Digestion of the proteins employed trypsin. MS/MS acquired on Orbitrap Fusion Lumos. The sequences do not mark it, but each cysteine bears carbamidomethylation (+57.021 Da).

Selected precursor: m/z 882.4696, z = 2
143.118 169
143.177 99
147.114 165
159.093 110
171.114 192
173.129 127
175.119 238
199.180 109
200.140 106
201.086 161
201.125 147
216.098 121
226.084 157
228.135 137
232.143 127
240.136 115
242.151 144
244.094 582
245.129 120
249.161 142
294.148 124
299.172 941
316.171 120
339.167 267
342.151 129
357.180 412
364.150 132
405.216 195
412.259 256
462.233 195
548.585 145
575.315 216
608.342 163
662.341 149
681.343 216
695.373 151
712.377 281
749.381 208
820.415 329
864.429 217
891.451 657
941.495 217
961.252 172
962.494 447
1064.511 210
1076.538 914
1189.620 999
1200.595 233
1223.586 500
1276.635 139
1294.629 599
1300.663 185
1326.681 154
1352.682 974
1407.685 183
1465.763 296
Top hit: AVQLYLNAAASSLTEGR (prob. 99%)
Modified residues: none
Molecular formula: C76H126N22O26
Theoretical neutral mass: 1762.9214 Da
Mass error: +1.9 ppm
Neutral mass: 1762.925 Da
Order not shown by the fragments: A1-V2, T14-E15
Identified fragments:
1189.620  b12
1352.682  y13
299.172  b3
1076.538  y11
891.451  y9
962.494  y10
820.415  y8
1465.763  y14
412.259  b4
175.119  y1
575.315  b5
749.381  y7
405.216  QLY internal
462.233  y4
171.114  b2
143.118  a2
662.341  y6
201.125  SL internal
242.151  QL internal
228.135  VQ internal
232.143  y2
173.129  SL-CO internal
200.140  VQ-CO internal